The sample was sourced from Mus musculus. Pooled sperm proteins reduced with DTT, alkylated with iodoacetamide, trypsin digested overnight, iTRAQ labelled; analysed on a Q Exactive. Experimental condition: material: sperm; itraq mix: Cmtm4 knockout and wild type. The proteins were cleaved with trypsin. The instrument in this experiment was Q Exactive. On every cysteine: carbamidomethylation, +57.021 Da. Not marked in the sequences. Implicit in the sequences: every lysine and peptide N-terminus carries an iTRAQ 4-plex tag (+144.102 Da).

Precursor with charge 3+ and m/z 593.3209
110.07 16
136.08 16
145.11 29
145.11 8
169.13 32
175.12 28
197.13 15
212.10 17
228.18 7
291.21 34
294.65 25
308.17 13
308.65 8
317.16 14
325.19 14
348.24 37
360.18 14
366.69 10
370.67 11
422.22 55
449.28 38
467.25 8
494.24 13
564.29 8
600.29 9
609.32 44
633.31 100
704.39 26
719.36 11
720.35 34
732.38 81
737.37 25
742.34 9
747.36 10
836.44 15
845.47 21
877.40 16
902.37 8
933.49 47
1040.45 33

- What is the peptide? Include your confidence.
  YNPNVLPVQCTGK
Assignment confidence: 99%
Not ruled out: n/a

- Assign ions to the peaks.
  136.08  imm. Y
145.11  tag ion
169.13  int(PV-28)
197.13  int(PV)
212.10  int(NP)
291.21  y1
308.17  b1
325.19  int(PVQ)
348.24  y2
360.18  y5-18(2+)
422.22  b2
449.28  y3
467.25  y7(2+)
609.32  y4
633.31  b4
704.39  a5
719.36  y5-18
720.35  y5-17
732.38  b5
737.37  y5
836.44  y6
845.47  b6
933.49  y7

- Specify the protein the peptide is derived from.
  Sodium/potassium-transporting ATPase subunit beta-1 (Atp1b1, P14094), residues 205 to 217.

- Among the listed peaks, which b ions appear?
  b1, b2, b4, b5 and b6.

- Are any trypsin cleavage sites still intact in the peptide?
  None were missed.

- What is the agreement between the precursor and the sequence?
  By calculation the m/z is 593.3218, which means an error of -1.5 ppm.